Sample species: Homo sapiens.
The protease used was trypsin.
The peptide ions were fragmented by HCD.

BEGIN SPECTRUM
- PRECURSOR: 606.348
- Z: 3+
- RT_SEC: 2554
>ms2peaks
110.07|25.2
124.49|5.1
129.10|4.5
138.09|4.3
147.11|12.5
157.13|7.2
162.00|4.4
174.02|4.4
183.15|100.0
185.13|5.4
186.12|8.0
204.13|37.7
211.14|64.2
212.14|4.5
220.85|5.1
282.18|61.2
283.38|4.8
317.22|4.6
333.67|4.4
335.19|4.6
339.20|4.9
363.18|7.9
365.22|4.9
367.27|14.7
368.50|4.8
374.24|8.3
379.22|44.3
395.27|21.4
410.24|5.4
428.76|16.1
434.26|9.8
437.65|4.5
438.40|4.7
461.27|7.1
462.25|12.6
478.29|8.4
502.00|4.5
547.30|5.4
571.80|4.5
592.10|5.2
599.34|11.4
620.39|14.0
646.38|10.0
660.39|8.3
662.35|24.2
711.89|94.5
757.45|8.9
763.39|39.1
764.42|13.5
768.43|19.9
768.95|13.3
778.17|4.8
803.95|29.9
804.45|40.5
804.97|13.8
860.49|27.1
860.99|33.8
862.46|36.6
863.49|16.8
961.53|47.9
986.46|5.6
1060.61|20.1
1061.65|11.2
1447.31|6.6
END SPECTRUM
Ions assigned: [(147.11, "y1 +K"), (204.13, "y2 +G"), (317.22, "y3 +I"), (374.24, "y4 +G"), (461.27, "y5 +S"), (662.35, "y8 +GGS"), (763.39, "y9 +T"), (862.46, "y10 +V"), (961.53, "y11 +V"), (1060.61, "y12 +V"), (599.34, "y13 2+ +H"), (711.89, "y16 2+ +PGA"), (768.43, "y17 2+ +L"), (803.95, "y18 2+ +A"), (860.49, "y19 2+ +L"), (211.14, "b2 +PL"), (282.18, "b3 +A"), (395.27, "b4 +L"), (620.39, "b7 +PGA"), (379.22, "b8 2+ +H"), (428.76, "b9 2+ +V"), (478.29, "b10 2+ +V"), (129.10, "y1-H2O"), (186.12, "y2-H2O"), (183.15, "a2"), (367.27, "a4"), (157.13, "int(LA-CO)"), (185.13, "int(LA)"), (339.20, "int(ALPG)"), (110.07, "immonium H"), (804.45, "y18 2+ M+1"), (860.99, "y19 2+ M+1")]
Peptide matches:
1) PLALPGAHVVVTGGSSGIGK (0.99)
Protein: 3-ketodihydrosphingosine reductase (KDSR, Q06136); Protein positions: 27-46; Neutral mass: 1816.022 Da